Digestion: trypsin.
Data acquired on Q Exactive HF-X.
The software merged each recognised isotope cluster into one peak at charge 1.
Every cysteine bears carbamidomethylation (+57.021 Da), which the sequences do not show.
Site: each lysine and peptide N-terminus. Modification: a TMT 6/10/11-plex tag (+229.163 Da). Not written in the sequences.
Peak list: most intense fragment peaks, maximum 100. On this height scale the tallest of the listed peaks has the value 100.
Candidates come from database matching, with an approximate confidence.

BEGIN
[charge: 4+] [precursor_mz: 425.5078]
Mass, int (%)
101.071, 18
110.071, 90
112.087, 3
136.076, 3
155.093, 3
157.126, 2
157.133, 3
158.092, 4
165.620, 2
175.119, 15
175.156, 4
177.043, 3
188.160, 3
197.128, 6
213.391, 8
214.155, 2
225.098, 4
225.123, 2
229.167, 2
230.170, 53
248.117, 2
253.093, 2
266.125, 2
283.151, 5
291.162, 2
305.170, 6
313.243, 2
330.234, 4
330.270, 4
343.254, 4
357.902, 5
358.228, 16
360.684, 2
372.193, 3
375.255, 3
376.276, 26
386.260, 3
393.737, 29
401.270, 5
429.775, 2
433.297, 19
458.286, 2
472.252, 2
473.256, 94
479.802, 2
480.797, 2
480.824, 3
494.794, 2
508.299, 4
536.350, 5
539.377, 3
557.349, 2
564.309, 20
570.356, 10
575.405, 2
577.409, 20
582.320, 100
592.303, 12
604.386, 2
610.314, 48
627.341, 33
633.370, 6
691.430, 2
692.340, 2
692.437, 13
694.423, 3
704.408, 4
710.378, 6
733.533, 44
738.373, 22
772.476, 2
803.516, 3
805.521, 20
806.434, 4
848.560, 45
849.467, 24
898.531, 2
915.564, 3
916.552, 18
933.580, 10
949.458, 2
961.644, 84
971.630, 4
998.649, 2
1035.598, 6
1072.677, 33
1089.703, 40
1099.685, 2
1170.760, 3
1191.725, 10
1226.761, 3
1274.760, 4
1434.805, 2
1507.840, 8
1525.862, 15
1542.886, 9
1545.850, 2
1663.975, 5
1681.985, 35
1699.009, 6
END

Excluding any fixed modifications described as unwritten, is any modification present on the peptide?
Negative.

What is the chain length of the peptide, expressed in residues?
8 residues long.

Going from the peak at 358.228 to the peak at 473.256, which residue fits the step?
Taking the difference yields 115.028, in agreement with aspartate (D), residue mass 115.027.

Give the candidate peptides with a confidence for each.
1. QDHQLDKK, probability 0.99

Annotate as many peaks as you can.
101.071: immonium Q
110.071: immonium H
225.098: internal-DH-CO
230.170: intact tag
253.093: internal-DH
266.125: internal-HQ
330.234: a1
358.228: b1
360.684: b4-H2O++
376.276: y1
473.256: b2
536.350: y5-H2O++
582.320: a3
592.303: b3-H2O
610.314: b3
710.378: a4
733.533: y2
738.373: b4
848.560: y3
949.458: b6-NH3
961.644: y4
1072.677: y5-NH3
1089.703: y5
1226.761: y6
1699.009: precursor